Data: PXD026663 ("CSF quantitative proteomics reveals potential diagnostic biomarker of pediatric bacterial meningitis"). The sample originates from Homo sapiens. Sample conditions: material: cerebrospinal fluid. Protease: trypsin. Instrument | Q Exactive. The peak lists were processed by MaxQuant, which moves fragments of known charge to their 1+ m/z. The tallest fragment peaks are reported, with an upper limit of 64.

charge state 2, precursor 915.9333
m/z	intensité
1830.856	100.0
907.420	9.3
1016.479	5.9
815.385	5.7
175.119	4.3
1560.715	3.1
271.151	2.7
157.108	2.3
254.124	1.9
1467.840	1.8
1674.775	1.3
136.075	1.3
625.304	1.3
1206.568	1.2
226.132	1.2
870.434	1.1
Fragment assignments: y_1 +R at 175.119; y_6 at 815.385; y_9 +LYD at 1206.568; y_12 +PQE at 1560.715; b_2 +RN at 271.151; b_5 +PQE at 625.304; b_8 +LYD at 1016.479; y_1-H2O at 157.108; b_2-NH3 at 254.124; precursor-NH3^2 at 907.420; precursor at 1830.856; Y immonium at 136.075
Leading candidate: RNPQELYDVYC[Carbamidomethyl]FAR [0.90]
Modifications: carbamidomethylation on C11 | Mass error: +0.1 ppm | Explained intensity: 96% | Bond coverage: 4 of 13 | From protein: Neurocan core protein (NCAN, O14594) | Residues whose order the peaks leave open: R1-N2, P3-E5, L6-D8, V9-A13